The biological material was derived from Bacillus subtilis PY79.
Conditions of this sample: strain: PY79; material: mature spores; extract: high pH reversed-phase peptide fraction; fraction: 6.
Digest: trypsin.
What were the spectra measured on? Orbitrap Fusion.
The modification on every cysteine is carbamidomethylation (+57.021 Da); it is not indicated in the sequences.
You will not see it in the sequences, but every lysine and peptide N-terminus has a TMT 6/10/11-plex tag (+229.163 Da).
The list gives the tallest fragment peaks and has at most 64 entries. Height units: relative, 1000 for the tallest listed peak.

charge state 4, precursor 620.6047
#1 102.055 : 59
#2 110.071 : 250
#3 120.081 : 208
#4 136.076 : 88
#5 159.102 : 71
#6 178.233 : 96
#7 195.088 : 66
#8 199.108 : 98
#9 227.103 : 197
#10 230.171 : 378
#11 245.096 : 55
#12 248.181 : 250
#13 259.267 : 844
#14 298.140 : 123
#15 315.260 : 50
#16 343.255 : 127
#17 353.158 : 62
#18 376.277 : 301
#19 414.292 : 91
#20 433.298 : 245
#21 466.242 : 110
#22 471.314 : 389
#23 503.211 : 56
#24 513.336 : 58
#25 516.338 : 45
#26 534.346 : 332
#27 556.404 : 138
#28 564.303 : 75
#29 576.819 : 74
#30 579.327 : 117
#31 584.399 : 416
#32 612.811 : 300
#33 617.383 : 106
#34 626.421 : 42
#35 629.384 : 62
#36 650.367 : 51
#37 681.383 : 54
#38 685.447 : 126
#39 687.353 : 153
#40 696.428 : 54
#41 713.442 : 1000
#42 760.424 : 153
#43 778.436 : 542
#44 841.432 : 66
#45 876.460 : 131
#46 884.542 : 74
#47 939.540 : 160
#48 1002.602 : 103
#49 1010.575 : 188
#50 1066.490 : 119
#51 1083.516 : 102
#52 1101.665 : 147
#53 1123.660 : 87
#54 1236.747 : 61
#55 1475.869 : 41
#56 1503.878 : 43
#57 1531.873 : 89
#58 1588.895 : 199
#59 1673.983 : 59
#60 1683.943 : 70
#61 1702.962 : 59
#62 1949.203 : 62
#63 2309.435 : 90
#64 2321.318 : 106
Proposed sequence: LAGLEPEALLTGHGIPM(+15.99)TGK, 99%
Mods: oxidation on M17 | Chemical formula: C105[13C]8H189N25[15N]2O32S | Mass error: -1.0 ppm | Intensity explained: 62% | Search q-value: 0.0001 | Protein's organism: Bacillus subtilis | Measured neutral mass: 2478.390 Da
Peak assignments: imm. E = 102.06, imm. H = 110.07, internal GH = 195.09, internal EP-CO = 199.11, internal EP = 227.10, cleaved tag = 230.17, internal PM(+15.99) = 245.10, internal PEA = 298.14, a1+ = 315.26, b1+ = 343.26, internal TGHG = 353.16, y1+ = 376.28, b2+ = 414.29, y2+ = 433.30, b3+ = 471.31, y3-H2O+ = 516.34, y3+ = 534.35, a4+ = 556.40, b4+ = 584.40, y4-CH4SO+ = 617.38, y4+ = 681.38, a5+ = 685.45, b5+ = 713.44, y5-H2O+ = 760.42, y5+ = 778.44, y7-CH4SO+ = 884.54, b7+ = 939.54, b8+ = 1010.58, b9+ = 1123.66, b10+ = 1236.75, a13+ = 1503.88, b13+ = 1531.87, b14+ = 1588.90